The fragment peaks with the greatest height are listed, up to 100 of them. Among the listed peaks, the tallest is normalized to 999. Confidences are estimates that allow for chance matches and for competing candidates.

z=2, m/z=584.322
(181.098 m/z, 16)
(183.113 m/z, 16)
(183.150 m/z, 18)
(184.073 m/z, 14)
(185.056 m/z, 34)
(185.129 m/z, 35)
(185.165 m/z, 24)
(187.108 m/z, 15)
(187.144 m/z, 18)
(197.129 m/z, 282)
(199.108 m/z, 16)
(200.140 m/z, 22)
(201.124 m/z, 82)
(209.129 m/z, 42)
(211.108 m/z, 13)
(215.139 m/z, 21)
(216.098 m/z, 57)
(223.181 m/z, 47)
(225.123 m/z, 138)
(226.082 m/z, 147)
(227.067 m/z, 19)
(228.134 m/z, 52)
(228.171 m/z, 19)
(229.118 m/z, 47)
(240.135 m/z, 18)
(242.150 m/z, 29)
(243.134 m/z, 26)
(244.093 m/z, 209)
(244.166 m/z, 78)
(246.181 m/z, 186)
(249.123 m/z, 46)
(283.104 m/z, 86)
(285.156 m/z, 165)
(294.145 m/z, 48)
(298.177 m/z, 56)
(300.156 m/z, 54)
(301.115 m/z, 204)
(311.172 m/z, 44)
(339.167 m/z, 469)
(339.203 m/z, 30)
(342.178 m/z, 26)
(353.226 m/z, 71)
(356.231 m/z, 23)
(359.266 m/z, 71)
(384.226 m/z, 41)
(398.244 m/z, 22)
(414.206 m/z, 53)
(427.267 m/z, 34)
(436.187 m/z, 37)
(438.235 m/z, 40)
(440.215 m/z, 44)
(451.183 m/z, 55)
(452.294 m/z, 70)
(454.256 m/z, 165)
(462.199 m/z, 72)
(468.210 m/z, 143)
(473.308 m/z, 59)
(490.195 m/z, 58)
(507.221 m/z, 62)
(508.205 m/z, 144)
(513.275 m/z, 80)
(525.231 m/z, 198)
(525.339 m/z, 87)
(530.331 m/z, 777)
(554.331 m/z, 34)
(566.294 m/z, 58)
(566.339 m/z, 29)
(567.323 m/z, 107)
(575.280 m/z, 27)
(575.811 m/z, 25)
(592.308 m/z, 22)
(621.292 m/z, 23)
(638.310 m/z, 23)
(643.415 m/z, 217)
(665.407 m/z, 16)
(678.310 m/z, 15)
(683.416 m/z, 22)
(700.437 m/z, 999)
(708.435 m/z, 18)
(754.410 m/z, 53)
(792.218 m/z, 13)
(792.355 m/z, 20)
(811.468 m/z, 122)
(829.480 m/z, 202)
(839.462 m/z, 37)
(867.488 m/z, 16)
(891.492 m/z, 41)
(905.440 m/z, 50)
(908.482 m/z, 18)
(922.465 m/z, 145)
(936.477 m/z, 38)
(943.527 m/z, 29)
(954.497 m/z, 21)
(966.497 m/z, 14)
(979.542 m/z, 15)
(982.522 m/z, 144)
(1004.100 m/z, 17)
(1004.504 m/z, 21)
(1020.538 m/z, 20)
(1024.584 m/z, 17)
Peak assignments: [(700.44, "y7"), (530.33, "y5"), (339.17, "b3"), (197.13, "a2"), (643.42, "y6"), (244.09, "internal NE"), (301.12, "internal NEG"), (829.48, "y8"), (525.23, "b5"), (246.18, "y2"), (285.16, "internal LGN"), (226.08, "internal NE-H2O"), (922.47, "b9"), (508.21, "b5-NH3"), (468.21, "b4"), (225.12, "b2"), (811.47, "y8-H2O"), (283.10, "internal NEG-H2O"), (359.27, "y3"), (507.22, "b5-H2O"), (473.31, "y4"), (216.10, "internal NE-CO"), (451.18, "b4-NH3"), (300.16, "internal EGL"), (228.13, "internal LN"), (905.44, "b9-NH3"), (440.22, "a4"), (311.17, "a3"), (384.23, "internal GNLV"), (943.53, "y9"), (342.18, "internal GLGN"), (575.81, "precursor-NH3++"), (638.31, "b6"), (621.29, "b6-NH3"), (200.14, "internal LN-CO"), (398.24, "internal LGNL"), (683.42, "y7-NH3"), (1004.50, "b10-NH3"), (792.36, "b8-NH3"), (228.17, "y2-H2O"), (678.31, "b7-NH3")]
Assignment: (pyro)-QLNEGLGNLVK
Confidence: firm, 99%
Mods: cyclisation to pyroglutamate on the N-terminus; Molecular formula: C51H86N14O17; Matched intensity: 71%; Bonds covered: 8 of 10; Taxon: Saccharomyces cerevisiae; Neutral mass: 1166.629 Da; Residues whose order the peaks leave open: Q1-L2, V10-K11

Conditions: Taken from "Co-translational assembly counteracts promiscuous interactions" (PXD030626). The specimen is from Saccharomyces cerevisiae. Conditions of this sample: material: affinity pull-down eluate. Digestion: trypsin. Instrument for these spectra: Orbitrap Fusion Lumos. Fragment m/z values are singly charged equivalents where a charge could be assigned, and as recorded otherwise.